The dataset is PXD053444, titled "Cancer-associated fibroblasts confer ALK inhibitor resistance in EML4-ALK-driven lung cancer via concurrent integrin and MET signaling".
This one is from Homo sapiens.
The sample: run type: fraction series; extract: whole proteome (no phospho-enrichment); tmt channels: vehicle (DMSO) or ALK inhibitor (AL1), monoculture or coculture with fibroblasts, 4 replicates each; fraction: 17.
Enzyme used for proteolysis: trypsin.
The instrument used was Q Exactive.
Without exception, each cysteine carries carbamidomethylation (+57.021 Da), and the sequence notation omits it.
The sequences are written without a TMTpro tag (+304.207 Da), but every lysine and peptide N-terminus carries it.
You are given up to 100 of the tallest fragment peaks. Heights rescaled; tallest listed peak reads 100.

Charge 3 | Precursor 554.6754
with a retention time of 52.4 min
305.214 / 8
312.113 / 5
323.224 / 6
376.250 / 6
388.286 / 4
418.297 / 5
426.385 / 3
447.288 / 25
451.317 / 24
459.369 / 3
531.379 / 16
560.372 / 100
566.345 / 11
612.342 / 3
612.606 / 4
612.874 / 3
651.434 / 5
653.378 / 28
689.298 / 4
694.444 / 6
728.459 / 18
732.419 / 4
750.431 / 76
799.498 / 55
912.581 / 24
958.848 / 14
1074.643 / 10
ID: AAIPAALPSDK
Chance of being right: 99%
Mods: only the fixed ones
Elemental formula: C63[13C]14H130N14[15N]4O21
Theoretical neutral mass: 1661.0009 Da
Precursor error: +2.1 ppm
Explained intensity: 81%
Source protein: Sterol 26-hydroxylase, mitochondrial (CYP27A1, Q02318)
Species: Homo sapiens
Order not shown by the fragments: P4-A5
Ion assignments: 305.214 [cleaved tag], 376.250 [b1], 447.288 [b2], 451.317 [y1], 560.372 [b3], 566.345 [y2], 653.378 [y3], 728.459 [b5], 732.419 [y4-H2O], 750.431 [y4], 799.498 [b6], 912.581 [b7]